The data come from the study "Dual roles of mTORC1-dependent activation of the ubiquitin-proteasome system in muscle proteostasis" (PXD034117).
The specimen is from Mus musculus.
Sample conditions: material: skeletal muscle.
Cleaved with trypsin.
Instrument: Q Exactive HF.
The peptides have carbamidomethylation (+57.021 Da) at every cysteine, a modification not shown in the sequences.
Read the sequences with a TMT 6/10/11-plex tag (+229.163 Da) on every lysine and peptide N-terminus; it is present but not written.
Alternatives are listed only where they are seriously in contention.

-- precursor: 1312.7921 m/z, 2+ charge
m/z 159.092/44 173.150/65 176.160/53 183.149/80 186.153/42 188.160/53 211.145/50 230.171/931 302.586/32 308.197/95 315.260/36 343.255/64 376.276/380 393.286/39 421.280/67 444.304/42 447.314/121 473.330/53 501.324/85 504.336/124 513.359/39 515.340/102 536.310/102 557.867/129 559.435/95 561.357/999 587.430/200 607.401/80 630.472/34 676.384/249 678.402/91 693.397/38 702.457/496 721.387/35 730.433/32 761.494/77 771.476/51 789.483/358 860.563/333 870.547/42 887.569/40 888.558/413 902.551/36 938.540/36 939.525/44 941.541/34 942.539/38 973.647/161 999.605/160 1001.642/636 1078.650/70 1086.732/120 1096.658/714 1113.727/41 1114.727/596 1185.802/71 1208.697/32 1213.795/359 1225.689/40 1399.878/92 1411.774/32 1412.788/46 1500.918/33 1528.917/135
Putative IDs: {"KDSVLLVWEPPIIDGGAK": "99%"}
Mods: only the fixed ones
Precursor mass error: +5.3 ppm
From protein: Titin (Ttn, A2ASS6)
Residues the ladder does not order: none
Matched peaks: 159.09 is immonium W | 183.15 is int(PI-CO) | 211.15 is int(PI) | 230.17 is cleaved tag | 308.20 is int(PPI) | 376.28 is y1 | 421.28 is int(PPII) | 447.31 is y2 | 504.34 is y3 | 536.31 is int(PPIID) | 559.44 is a1 | 561.36 is y4 | 587.43 is b1 | 676.38 is y5 | 702.46 is b2 | 761.49 is a3 | 771.48 is b3-H2O | 789.48 is b3 | 860.56 is a4 | 870.55 is b4-H2O | 888.56 is b4 | 902.55 is y7 | 973.65 is a5 | 999.61 is y8 | 1001.64 is b5 | 1078.65 is y9-H2O | 1086.73 is a6 | 1096.66 is y9 | 1114.73 is b6 | 1185.80 is a7 | 1213.80 is b7 | 1399.88 is b8 | 1411.77 is y11 | 1412.79 is y11 13C | 1500.92 is a9 | 1528.92 is b9